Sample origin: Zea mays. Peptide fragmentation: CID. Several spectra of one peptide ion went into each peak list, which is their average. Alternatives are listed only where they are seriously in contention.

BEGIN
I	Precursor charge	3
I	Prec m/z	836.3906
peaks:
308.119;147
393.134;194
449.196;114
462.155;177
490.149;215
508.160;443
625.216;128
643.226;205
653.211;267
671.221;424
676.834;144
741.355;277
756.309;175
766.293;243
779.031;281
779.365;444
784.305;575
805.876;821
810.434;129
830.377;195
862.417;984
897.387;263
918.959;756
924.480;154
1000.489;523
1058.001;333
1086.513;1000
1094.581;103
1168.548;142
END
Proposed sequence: N(deam)GYGDYLIEEEEGLNDHNVVVK
ID confidence: 0.99
PTMs: deamidation on N1; Residues whose order the peaks leave open: N1-G2, G13-L14, D16-K22
Peak labels:
308.12	a3
393.13	b4
449.20	GDYL internal
490.15	b5-H2O
508.16	b5
643.23	a6
653.21	b6-H2O
671.22	b6
676.83	y12++
741.36	y13++
756.31	a7
766.29	b7-H2O
779.03	y20+++
779.37	y20+++ M+1
784.31	b7
805.88	y14++
810.43	y7
830.38	prec-H2O+++
862.42	y15++
897.39	b8
918.96	y16++
924.48	y8
1000.49	y17++
1058.00	y18++
1086.51	y19++
1094.58	y10